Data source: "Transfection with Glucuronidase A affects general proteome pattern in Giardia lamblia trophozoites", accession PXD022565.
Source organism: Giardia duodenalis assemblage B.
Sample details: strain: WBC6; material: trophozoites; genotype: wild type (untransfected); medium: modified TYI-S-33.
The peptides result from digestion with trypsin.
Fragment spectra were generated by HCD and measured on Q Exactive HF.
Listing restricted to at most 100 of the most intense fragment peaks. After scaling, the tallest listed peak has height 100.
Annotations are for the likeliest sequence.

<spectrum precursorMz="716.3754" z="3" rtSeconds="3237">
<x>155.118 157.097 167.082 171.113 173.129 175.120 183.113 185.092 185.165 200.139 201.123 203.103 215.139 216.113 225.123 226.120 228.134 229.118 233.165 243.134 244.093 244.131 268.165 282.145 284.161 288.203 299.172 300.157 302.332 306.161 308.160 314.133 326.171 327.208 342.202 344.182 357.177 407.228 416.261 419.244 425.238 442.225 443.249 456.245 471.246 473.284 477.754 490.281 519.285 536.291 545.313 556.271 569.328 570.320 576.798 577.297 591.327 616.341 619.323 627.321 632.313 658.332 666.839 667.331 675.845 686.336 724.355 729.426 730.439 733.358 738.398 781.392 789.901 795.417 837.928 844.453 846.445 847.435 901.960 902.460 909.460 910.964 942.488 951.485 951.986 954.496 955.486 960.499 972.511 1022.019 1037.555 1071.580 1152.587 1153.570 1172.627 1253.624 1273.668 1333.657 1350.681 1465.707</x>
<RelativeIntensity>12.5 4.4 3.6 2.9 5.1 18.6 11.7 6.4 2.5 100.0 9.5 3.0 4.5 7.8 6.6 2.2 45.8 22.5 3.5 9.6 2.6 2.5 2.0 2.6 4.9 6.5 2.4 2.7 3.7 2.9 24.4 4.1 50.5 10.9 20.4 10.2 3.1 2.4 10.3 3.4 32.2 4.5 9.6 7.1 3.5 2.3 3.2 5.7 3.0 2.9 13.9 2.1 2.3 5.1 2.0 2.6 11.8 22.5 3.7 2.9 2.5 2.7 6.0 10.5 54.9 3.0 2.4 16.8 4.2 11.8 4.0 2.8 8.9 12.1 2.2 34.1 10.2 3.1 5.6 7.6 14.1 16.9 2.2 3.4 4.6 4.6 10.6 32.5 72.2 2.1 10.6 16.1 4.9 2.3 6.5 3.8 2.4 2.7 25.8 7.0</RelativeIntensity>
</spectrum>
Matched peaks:
- 175.120: y1 +R
- 306.161: y2 +M
- 419.244: y3 +L
- 490.281: y4 +A
- 591.327: y5 +T
- 738.398: y6 +F
- 795.417: y7 +G
- 909.460: y8 +N
- 1037.555: y9 +K
- 519.285: y9^2+
- 1152.587: y10 +D
- 576.798: y10^2+
- 1253.624: y11 +T
- 627.321: y11^2+
- 1350.681: y12 +P
- 675.845: y12^2+
- 1465.707: y13 +D
- 733.358: y13^2+
- 789.901: y14^2+ +L
- 846.445: y15^2+ +L
- 910.964: y16^2+ +E
- 960.499: y17^2+ +V
- 228.134: b2 +NI
- 327.208: b3 +V
- 456.245: b4 +E
- 569.328: b5 +L
- 1333.657: y12-17
- 666.839: y12-18^2+
- 667.331: y12-17^2+
- 724.355: y13-18^2+
- 781.392: y14-17^2+
- 837.928: y15-17^2+
- 901.960: y16-18^2+
- 902.460: y16-17^2+
- 951.485: y17-18^2+
- 951.986: y17-17^2+
- 200.139: a2
- 201.123: int(VE-28)
- 215.139: int(EL-28)
- 225.123: int(EL-18)
- 229.118: int(VE)
- 243.134: int(EL)
- 244.131: int(DK)
- 314.133: int(DPT)
- 326.171: int(LDP)
- 342.202: int(IVE)
- 471.246: int(ELLD)
- 556.271: int(PTDKN)
- 577.297: y10^2+ isotope
Peptide call: NIVELLDPTDKNGFTALMR
Estimated probability: 0.99
Other contenders: n/a
Chemical formula: C94H155N25O30S | Calculated monoisotopic mass: 2146.1092 Da | Intensity explained: 59% | Bond coverage: 17 of 18 | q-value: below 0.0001 | Neutral mass: 2146.104 Da